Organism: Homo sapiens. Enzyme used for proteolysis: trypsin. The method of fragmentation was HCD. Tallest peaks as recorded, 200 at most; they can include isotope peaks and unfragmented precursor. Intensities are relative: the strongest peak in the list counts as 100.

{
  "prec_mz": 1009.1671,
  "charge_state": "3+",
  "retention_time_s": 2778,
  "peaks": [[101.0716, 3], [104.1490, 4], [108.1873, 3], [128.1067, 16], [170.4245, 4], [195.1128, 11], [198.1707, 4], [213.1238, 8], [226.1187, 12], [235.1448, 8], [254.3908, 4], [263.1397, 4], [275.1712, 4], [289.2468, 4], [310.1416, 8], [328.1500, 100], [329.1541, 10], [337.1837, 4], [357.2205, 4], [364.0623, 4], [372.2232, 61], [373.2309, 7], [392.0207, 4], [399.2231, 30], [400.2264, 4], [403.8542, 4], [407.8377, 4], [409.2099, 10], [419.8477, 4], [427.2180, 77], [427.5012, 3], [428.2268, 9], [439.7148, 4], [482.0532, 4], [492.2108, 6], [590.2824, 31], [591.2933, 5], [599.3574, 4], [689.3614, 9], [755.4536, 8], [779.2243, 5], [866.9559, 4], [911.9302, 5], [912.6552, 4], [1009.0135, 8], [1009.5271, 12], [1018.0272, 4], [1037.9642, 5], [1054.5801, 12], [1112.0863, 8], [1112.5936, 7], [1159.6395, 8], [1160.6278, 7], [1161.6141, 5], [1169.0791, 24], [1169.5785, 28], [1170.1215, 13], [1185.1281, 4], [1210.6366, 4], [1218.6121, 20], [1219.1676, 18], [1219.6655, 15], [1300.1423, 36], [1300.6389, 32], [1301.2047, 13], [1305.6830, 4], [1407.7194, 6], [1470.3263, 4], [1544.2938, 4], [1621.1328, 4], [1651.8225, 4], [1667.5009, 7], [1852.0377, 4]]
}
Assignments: 328.1500 b3, 427.2180 b4, 372.2232 y3, 1300.1423 y24(2+), 1300.6389 y24(2+) 13C, 590.2824 b5, 399.2231 a4, 1169.5785 y22(2+) 13C, 1169.0791 y22(2+), 1218.6121 y23(2+), 128.1067 a1, 1054.5801 y10-H2O, 226.1187 int PQ, 195.1128 b2-H2O, 409.2099 b4-H2O, 329.1541 b3 13C, 213.1238 b2, 310.1416 b3-H2O, 235.1448 int VY-CO, 492.2108 int YVND, 599.3574 y5, 400.2264 a4 13C, 275.1712 y2, 263.1397 int VY, 101.0716 imm. Q
What it could be:
1. [+42.0106]-LGDVYVNDAFGTAHRAHSSMVGVNLPQK: 0.90
Molecular formula: C132H205N39O41S
Precursor error: -2.7 ppm
Bond coverage: 8 of 27
Taxon: Homo sapiens
Observed mass: 3024.479 Da